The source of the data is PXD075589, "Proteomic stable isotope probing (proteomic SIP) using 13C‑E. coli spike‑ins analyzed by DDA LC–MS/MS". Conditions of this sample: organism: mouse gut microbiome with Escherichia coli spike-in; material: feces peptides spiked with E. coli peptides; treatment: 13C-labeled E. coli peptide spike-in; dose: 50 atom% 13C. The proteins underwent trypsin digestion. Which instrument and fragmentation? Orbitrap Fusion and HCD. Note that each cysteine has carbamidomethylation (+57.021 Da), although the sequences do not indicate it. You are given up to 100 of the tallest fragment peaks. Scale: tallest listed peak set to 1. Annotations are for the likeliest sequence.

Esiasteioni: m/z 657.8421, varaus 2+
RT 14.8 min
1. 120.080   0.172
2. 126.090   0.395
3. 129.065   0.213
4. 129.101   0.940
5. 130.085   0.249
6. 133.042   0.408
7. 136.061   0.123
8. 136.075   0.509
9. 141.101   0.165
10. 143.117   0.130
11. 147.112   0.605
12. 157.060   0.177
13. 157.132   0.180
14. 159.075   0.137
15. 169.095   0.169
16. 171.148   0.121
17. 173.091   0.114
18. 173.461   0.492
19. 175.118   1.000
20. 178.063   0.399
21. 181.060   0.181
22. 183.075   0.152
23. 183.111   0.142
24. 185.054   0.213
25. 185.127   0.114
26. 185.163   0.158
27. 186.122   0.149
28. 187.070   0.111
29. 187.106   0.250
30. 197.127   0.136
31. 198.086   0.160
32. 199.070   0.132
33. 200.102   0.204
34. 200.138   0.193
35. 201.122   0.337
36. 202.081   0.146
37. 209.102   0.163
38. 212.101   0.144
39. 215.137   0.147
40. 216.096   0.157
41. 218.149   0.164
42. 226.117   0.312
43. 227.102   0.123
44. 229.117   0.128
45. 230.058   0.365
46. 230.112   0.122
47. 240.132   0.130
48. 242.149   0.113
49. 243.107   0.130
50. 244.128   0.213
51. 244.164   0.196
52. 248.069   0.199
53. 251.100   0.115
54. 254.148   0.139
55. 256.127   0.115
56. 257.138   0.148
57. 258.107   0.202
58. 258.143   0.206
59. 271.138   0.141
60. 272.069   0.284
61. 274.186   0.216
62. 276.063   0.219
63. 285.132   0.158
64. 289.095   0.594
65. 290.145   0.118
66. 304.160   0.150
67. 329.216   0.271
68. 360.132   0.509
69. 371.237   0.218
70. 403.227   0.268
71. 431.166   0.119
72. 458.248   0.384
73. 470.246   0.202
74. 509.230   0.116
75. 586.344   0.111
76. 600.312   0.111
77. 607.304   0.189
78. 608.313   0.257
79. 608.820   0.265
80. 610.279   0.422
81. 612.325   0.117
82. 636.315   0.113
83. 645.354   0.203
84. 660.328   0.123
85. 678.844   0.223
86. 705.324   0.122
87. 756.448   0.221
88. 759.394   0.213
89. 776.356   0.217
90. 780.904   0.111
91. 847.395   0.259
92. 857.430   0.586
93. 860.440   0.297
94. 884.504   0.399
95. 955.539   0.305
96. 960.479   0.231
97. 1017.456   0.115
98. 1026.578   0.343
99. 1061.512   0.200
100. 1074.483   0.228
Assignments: 175.118 = y1, 458.248 = y3, 586.344 = y4, 756.448 = y6, 884.504 = y8, 955.539 = y9, 1026.578 = y10, 289.095 = b2, 360.132 = b3, 431.166 = b4, 857.430 = b9, 272.069 = b2-NH3, 133.042 = a1, 200.102 = int. AAG, 242.149 = int. AAV, 271.138 = int. QAA
Suggested sequence: CQAAGAAVKPWR, 0.99
Mods: only the fixed ones
Molecular formula: C57H91N19O15S
Precursor mass error: +2.6 ppm
Explained intensity: 25%
Backbone bonds with an ion: 7 of 11
Measured neutral mass: 1313.670 Da
Termini: one end was not made by the enzyme